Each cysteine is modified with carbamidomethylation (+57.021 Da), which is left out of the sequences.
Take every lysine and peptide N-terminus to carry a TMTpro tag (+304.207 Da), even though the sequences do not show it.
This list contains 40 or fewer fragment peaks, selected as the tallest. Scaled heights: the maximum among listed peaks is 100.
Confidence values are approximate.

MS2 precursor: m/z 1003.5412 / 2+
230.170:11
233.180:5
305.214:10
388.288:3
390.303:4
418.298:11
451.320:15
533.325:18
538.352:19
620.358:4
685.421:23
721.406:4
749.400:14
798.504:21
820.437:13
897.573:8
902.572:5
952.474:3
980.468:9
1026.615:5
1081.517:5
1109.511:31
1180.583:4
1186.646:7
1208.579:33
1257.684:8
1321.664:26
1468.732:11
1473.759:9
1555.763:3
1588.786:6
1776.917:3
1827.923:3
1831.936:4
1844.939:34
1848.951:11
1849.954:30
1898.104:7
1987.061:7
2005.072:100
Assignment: LDSEACEVLFSK
Confidence: very strong, 99%
Alternative assignments: none
Mods: only the fixed ones; Calculated monoisotopic mass: 2005.0687 Da; Precursor error: -0.4 ppm; Bond coverage: 11 of 11; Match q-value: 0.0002; Measured neutral mass: 2005.068 Da; Residues whose order the peaks leave open: none
Labelled peaks:
305.21  tag ion
390.30  a1
418.30  b1
451.32  y1
533.33  b2
538.35  y2
620.36  b3
685.42  y3
721.41  a4
749.40  b4
798.50  y4
820.44  b5
897.57  y5
952.47  a6
980.47  b6
1026.62  y6
1081.52  a7
1109.51  b7
1180.58  a8
1186.65  y7
1208.58  b8
1257.68  y8
1321.66  b9
1468.73  b10
1473.76  y10
1555.76  b11
1588.79  y11

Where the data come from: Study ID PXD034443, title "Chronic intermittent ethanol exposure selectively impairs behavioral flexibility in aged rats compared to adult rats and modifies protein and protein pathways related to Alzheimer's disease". The sample was prepared from Rattus norvegicus. Sample conditions: material: hippocampus; time: young adult (8 weeks old at start); tmt mix: ethanol gavage and water gavage rats; fraction: 1. Proteins were digested with trypsin. Recorded on Q Exactive HF.